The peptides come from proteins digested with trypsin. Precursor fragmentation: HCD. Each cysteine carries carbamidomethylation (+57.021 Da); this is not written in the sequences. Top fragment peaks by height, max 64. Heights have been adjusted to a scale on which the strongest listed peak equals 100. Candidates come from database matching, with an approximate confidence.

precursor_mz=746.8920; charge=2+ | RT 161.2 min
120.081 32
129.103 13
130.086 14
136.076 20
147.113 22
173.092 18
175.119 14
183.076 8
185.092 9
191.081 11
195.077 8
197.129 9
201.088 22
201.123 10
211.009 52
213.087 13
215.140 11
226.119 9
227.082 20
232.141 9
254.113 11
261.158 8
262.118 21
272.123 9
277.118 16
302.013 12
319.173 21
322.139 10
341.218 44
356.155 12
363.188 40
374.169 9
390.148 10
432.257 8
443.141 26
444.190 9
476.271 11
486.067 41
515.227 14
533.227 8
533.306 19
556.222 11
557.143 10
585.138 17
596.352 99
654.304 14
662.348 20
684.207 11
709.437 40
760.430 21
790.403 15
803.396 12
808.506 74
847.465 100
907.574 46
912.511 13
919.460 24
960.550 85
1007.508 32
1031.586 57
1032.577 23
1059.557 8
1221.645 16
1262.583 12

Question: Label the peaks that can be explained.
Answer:
175.119: y(1) +R
232.141: y(2) +G
319.173: y(3) +S
432.257: y(4) +I
533.306: y(5) +T
760.430: y(7) +NL
847.465: y(8) +S
960.550: y(9) +I
1031.586: y(10) +A
201.088: b(2) +EA
272.123: b(3) +A
183.076: b(2)-H2O
254.113: b(3)-H2O
444.190: b(4)-H2O
515.227: b(5)-H2O
173.092: a(2)

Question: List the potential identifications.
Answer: EAAW(kyn)AISNLTISGR
Chance of being right: 90%

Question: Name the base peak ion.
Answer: m/z 847.465: y(8), the last 8 residues (SNLTISGR), charge 1+.

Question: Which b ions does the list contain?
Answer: b2 and b3.

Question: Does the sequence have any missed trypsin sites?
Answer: Count: 0.